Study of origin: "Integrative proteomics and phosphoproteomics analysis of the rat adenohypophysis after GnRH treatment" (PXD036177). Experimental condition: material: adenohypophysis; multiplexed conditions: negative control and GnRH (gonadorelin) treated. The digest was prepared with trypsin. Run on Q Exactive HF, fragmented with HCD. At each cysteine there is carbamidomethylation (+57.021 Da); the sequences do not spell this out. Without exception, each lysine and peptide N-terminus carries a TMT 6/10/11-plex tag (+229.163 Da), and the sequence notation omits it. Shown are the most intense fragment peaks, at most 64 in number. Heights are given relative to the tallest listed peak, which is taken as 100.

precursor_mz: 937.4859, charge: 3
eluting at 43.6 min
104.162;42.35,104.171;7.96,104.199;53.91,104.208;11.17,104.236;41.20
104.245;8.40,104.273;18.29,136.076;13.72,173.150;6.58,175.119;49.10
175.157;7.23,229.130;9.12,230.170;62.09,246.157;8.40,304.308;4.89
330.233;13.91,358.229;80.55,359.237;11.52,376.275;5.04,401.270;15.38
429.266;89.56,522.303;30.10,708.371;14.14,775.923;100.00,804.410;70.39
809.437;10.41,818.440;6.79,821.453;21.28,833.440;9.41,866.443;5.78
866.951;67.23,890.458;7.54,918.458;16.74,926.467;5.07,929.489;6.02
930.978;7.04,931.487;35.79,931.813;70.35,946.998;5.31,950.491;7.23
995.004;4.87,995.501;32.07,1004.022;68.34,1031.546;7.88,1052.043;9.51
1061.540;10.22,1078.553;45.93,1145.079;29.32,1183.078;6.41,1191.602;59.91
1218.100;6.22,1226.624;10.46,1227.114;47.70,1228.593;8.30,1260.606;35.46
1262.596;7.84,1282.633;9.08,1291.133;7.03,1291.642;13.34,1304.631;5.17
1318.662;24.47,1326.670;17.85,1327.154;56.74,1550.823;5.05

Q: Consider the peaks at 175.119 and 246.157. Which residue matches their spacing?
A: The interval measures 71.038 and matches alanine (A), residue mass 71.037.

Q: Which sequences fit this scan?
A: QAPYDNLNDKDQELGEYLAR
ID confidence: 99%

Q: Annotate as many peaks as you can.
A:
136.08 imm Y
175.12 y1
229.13 y2-NH3
230.17 whole tag
246.16 y2
330.23 a1
358.23 b1
359.24 y3
401.27 a2
429.27 b2
522.30 y4
708.37 y6
775.92 y11++
804.41 b5
809.44 b10++
821.45 y7
833.44 y12++
866.95 b11++
890.46 y13++
918.46 b6
930.98 b12++
931.49 prec-H2O+++
931.81 prec-NH3+++
947.00 y14++
950.49 y8
995.50 b13++
1004.02 y15++
1031.55 b7
1052.04 b14++
1061.54 y16++
1078.55 y9
1145.08 b16++
1183.08 y18-NH3++
1191.60 y18++
1218.10 b17-NH3++
1227.11 y19++
1260.61 b9
1318.66 b19++